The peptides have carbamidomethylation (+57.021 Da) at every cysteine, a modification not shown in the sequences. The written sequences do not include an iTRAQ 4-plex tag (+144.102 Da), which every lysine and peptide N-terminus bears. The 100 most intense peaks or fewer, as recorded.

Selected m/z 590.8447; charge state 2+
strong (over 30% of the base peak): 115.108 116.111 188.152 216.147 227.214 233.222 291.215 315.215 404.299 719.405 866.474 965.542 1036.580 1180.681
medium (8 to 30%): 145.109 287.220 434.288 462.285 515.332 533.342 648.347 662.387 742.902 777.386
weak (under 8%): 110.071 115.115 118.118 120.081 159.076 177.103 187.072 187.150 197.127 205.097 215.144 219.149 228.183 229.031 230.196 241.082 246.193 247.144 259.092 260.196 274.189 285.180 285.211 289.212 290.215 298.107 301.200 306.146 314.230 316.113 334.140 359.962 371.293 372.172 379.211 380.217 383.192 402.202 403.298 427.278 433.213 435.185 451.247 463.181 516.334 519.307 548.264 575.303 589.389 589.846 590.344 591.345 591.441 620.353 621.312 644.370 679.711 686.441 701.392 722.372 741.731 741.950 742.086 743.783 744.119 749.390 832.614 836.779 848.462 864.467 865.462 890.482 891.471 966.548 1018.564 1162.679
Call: AVFGEELK
Confidence: 0.99
Modified residues: only the fixed ones | Theoretical neutral mass: 1179.6743 Da | Explained intensity: 74% | Bonds covered: 7 of 7 | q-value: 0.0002
Identified fragments:
- y1, 291.22
- y2, 404.30
- y3, 533.34
- y4, 662.39
- y5, 719.41
- y6, 866.47
- y7, 965.54
- b1, 216.15
- b2, 315.22
- b3, 462.29
- b4, 519.31
- b5, 648.35
- b6, 777.39
- b7, 890.48
- y1-17, 274.19
- y3-18, 515.33
- y4-18, 644.37
- y5-18, 701.39
- y6-18, 848.46
- a1, 188.15
- a2, 287.22
- a3, 434.29
- a5, 620.35
- p, 1180.68
- int(GE-28), 159.08
- int(FG-28), 177.10
- int(GE), 187.07
- int(FG), 205.10
- int(VF-28), 219.15
- int(EE-18), 241.08
- int(VF), 247.14
- int(EE), 259.09
- int(GEE), 316.11
- int(FGE), 334.14
- int(FGEE), 463.18
- Imm-F, 120.08
- intact tag, 145.11
- reporter, 115.11
- reporter, 115.12
- reporter, 116.11
- y3-18 isotope, 516.33
- y7 isotope, 966.55

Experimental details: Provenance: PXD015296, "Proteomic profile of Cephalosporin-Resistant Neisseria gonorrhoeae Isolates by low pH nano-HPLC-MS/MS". Organism: Neisseria gonorrhoeae. Recorded for this sample: material: cells; medium: GC agar; time: 20 h growth; extract: whole-cell lysate, tryptic peptides; itraq channels: reference strain ATCC 49226 (114) and three cephalosporin-resistant clinical isolates (115, 116, 117). Proteins were subjected to digestion with trypsin. Data acquired on Q Exactive.